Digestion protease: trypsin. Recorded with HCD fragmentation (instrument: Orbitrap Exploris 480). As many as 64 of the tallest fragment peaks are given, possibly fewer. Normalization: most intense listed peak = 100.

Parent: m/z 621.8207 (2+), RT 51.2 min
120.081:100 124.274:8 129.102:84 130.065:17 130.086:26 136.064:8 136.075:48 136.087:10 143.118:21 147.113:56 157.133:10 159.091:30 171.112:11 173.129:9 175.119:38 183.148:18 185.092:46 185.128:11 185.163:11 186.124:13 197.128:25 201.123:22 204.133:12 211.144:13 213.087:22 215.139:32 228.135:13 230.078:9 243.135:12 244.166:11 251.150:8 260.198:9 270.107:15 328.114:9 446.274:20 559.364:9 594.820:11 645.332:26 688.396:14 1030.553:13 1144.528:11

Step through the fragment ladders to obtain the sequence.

Precursor at m/z 621.8207 and 2+, hence neutral mass 1241.627 Da.

We read the y series from the C-terminus, starting from water plus a proton (19.018):
y1 147.113: +128.095 = K
y2 260.198: +113.085 = L/I
y3 446.274: +186.076 = W
y4 559.364: +113.090 = L/I
y5 688.396: +129.032 = E
y? 1030.553: +342.157 = a gap of unknown composition
Last y ion to whole peptide (MH+): 212.08 = a gap, perhaps D + P

Series: b; read from: N-terminus; start: a proton (1.007):
b2 213.087: +212.080 = a gap, perhaps D + P
b3 328.114: +115.027 = D

b 328.114 plus y 688.396 differs from the neutral mass plus two protons by 227.13 = a gap, perhaps A + R, or L/I + N, or Q + V

Together the steps give <212.080>D<227.13>ELWLK, with each open stretch written as its mass. L = Leu or Ile.

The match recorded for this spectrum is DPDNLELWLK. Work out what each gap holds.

- DP: calculated 212.080, observed 212.080
- NL: calculated 227.127, observed 227.13
Calculated mass 1241.629 Da; observed 1241.627 Da.

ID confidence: 99%
Fragment assignments: y1-H2O at 129.102, y1-NH3 at 130.086, y1 at 147.113, imm. W at 159.091, a2 at 185.092, b2 at 213.087, y2 at 260.198, b3 at 328.114, y3 at 446.274, y4 at 559.364, y5 at 688.396, y8 at 1030.553